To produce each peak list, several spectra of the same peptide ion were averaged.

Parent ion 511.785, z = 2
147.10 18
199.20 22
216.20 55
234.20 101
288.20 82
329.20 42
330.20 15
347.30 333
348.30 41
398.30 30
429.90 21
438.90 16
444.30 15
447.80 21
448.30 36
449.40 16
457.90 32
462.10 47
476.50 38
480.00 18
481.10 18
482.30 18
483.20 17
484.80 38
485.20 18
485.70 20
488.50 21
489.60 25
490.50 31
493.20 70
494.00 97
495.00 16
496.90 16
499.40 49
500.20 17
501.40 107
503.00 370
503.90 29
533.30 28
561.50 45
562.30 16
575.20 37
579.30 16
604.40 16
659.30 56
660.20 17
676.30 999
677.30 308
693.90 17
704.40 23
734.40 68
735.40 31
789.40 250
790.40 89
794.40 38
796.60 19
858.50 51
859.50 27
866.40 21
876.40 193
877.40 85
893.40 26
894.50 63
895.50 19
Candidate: RYQIDISK, probability 0.99
Modified residues: none; Elemental formula: C45H75N13O14; Monoisotopic mass: 1021.5556 Da; Bonds covered: 6 of 7; Organism: Schizosaccharomyces pombe; Order not shown by the fragments: Y2-Q3
Ion assignments: 216.20 y2-H2O; 234.20 y2; 288.20 y5++; 329.20 y3-H2O; 347.30 y3; 448.30 b3; 462.10 y4; 503.00 p-H2O++; 533.30 a4; 575.20 y5; 659.30 b5-NH3; 660.20 b5-NH3 isotope; 676.30 b5; 677.30 b5 isotope; 789.40 b6; 790.40 b6 isotope; 858.50 b7-H2O; 866.40 y7; 876.40 b7; 877.40 b7 isotope

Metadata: The sample material stems from Schizosaccharomyces pombe. Fragmented using CID. Expect fragment mass errors of up to 0.5 m/z.